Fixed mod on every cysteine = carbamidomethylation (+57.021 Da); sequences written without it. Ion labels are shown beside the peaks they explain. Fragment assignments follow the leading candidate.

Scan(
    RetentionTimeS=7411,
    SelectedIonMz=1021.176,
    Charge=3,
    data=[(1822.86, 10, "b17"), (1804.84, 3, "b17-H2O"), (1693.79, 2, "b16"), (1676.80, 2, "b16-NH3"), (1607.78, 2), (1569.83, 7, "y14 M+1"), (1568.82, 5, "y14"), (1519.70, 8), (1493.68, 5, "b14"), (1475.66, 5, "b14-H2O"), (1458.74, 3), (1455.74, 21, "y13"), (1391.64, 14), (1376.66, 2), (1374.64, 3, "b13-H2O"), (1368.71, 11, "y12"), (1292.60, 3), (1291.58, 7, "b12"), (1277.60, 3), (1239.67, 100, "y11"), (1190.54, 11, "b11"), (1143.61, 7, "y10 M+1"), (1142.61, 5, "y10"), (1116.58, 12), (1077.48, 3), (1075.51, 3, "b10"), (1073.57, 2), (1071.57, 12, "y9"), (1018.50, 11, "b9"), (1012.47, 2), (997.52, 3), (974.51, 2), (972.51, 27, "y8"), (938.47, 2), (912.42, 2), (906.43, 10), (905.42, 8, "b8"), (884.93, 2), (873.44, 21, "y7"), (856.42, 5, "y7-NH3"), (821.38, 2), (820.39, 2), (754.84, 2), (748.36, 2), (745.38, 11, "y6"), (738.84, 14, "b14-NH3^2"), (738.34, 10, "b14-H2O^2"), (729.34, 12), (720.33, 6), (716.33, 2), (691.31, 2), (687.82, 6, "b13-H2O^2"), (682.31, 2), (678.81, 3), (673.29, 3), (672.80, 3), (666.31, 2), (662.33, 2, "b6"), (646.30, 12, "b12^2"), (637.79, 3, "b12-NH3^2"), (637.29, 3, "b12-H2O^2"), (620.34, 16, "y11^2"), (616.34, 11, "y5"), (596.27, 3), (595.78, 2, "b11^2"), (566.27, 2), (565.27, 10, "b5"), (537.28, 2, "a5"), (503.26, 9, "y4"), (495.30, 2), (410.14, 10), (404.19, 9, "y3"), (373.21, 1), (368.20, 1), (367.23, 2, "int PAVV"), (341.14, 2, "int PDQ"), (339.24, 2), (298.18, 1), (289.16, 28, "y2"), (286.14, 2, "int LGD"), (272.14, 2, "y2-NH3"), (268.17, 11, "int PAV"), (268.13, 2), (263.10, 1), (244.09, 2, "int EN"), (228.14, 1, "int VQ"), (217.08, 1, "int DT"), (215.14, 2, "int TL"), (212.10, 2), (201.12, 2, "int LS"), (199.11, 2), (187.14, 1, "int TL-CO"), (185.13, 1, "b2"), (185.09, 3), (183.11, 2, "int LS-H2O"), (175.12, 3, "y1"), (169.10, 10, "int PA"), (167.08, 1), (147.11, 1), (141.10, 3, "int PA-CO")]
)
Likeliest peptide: IAENHPDQLGDTTTLSEPAVVQELVDNR, probability 99%
Modifications: none | Elemental formula: C129H209N37O49 | Calculated mass: 3060.5000 Da | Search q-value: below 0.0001 | Protein match: Acetyl-coenzyme A synthetase (acsA, Q6MNF1) | Residues: 615-642 | Neutral mass: 3060.506 Da | Order taken from the database: I1-A2, E3-H5, D7-Q8

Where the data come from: Proteins were cut into peptides with trypsin. Fragmented using HCD.